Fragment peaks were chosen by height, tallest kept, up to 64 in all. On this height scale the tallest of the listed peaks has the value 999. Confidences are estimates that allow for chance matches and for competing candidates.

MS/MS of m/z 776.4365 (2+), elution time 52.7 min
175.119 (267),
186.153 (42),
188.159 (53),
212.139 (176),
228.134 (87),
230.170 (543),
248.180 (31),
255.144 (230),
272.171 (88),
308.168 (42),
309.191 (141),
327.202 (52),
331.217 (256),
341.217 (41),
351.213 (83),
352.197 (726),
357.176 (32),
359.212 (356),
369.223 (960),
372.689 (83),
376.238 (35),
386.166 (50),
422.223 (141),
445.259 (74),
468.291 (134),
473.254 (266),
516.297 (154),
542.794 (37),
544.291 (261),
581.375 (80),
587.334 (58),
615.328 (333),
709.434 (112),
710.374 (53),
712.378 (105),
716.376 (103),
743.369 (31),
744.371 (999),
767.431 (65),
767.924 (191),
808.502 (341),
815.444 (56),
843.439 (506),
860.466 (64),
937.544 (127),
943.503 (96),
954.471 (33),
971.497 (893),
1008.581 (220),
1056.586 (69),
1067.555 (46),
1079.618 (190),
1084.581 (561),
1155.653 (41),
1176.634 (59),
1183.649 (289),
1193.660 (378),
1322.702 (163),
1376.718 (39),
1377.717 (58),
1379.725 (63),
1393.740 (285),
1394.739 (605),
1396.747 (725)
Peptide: (+229.16)-ENAAEVQLVPPR, 99%
Modifications: a TMT 6/10/11-plex tag on the N-terminus
Precursor mass error: -2.3 ppm
Bonds covered: 11 of 11
Measured neutral mass: 1550.858 Da
Order taken from the database: none
Annotated peaks: 744.37 is b5, 369.22 is y3, 971.50 is b7, 352.20 is y3-NH3, 1084.58 is b8, 230.17 is intact tag, 843.44 is b6, 1193.66 is y11, 359.21 is b1, 808.50 is y7, 615.33 is b4, 1183.65 is b9, 175.12 is y1, 473.25 is b2, 544.29 is b3, 331.22 is a1, 255.14 is y2-NH3, 1008.58 is y9, 767.92 is parent-NH3++, 1079.62 is y10, 516.30 is a3, 468.29 is y4, 937.54 is y8, 709.43 is y6, 716.38 is a5, 943.50 is a7, 272.17 is y2, 228.13 is int(VQ), 351.21 is y3-H2O, 581.38 is y5, 445.26 is a2, 1056.59 is a8, 767.43 is parent-H2O++, 1176.63 is y11-NH3, 587.33 is a4, 815.44 is a6, 386.17 is int(NAAE), 1067.56 is b8-NH3, 1155.65 is a9, 341.22 is int(VQL), 954.47 is b7-NH3, 357.18 is int(EVQ)

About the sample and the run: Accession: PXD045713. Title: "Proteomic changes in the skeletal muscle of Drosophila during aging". Species of origin: Drosophila melanogaster. Sample conditions: run type: fraction series; strain: w1118; material: thorax (skeletal muscle), male; mixed conditions: age 1 week and 8 weeks; fraction: 4. The enzyme used for digestion was trypsin. The fragmentation method was HCD, and the measurements were made on Orbitrap Fusion.